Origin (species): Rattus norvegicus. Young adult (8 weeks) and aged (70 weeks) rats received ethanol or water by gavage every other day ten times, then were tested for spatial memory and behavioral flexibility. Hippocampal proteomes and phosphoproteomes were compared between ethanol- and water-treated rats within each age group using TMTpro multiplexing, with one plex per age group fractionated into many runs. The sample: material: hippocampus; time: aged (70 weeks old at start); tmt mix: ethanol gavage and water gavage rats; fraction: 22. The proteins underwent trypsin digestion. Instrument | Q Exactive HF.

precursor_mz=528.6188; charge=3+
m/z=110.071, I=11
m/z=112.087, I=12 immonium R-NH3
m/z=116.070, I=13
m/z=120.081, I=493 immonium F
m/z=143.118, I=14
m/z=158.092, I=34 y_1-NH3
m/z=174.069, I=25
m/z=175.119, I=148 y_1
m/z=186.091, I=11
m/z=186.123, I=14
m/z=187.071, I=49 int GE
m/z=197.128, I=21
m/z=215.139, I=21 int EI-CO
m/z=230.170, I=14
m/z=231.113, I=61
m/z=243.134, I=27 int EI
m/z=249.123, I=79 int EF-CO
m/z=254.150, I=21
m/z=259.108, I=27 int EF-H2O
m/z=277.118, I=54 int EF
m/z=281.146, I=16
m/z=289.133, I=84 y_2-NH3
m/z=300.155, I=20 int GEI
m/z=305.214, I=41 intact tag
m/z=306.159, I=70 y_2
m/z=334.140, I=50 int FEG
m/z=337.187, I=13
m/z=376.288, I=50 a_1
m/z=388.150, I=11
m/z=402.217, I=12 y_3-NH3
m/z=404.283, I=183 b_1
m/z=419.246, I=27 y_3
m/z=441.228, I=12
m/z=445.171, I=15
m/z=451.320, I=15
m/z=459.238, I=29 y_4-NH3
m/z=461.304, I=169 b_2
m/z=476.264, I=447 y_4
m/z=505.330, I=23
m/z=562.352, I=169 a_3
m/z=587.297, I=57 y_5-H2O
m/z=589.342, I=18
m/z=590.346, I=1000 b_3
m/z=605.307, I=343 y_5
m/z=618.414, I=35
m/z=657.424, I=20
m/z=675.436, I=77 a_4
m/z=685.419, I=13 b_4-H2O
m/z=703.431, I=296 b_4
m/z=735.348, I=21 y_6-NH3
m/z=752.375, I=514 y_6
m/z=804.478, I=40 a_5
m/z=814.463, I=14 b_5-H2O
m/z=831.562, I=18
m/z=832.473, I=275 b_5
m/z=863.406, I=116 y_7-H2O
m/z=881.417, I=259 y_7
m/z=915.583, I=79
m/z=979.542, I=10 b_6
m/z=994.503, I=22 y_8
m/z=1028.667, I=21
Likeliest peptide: (tmtpro)-VGEIEFEGLMR (99%)
Mods: a TMTpro tag on the N-terminus
Calculated monoisotopic mass: 1582.8350 Da
Error: -0.3 ppm
Share of listed intensity explained: 91%
Backbone bonds with an ion: 10 of 10
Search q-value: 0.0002
Taxon: Rattus norvegicus
Observed mass: 1582.835 Da